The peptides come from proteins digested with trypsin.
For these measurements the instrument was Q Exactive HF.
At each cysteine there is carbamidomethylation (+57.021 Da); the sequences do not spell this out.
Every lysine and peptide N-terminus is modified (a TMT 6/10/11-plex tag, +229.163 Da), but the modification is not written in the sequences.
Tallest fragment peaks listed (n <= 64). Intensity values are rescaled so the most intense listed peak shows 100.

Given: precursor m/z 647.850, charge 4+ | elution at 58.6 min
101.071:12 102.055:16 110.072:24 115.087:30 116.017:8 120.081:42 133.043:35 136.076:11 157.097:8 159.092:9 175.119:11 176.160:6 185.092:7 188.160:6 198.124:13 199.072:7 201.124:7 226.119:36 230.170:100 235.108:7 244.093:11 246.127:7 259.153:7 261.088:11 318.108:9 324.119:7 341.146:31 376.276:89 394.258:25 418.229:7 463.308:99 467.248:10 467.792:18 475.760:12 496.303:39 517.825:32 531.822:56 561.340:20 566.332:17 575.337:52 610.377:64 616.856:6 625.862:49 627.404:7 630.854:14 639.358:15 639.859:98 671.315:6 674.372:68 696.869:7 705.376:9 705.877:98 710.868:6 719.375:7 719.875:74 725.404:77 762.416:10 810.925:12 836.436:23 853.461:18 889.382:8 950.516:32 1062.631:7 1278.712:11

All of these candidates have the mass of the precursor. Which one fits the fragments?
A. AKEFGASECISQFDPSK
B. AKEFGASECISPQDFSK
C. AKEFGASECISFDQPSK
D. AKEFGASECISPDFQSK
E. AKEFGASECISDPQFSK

B, peptide AKEFGASECISPQDFSK.

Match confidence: very strong
Peak annotations: {"immonium Q": 101.071, "immonium E": 102.055, "immonium F": 120.081, "immonium C(cam)": 133.043, "int. SP-CO": 157.097, "int. SP": 185.092, "int. PQ-CO": 198.124, "int. IS": 201.124, "int. PQ": 226.119, "intact tag": 230.170, "int. FS": 235.108, "int. QD": 244.093, "int. PQD": 341.146, "y1": 376.276, "b3++": 394.258, "y5-H2O++": 418.229, "y2": 463.308, "y6-NH3++": 467.248, "b4++": 467.792, "y6++": 475.760, "b5++": 496.303, "b6++": 531.822, "b7-H2O++": 566.332, "b7++": 575.337, "y3": 610.377, "b8-H2O++": 630.854, "b8++": 639.859, "b9-H2O++": 710.868, "b9++": 719.875, "y4": 725.404, "b11-H2O++": 810.925, "y5-NH3": 836.436, "y5": 853.461, "y6": 950.516, "b6": 1062.631, "b8": 1278.712}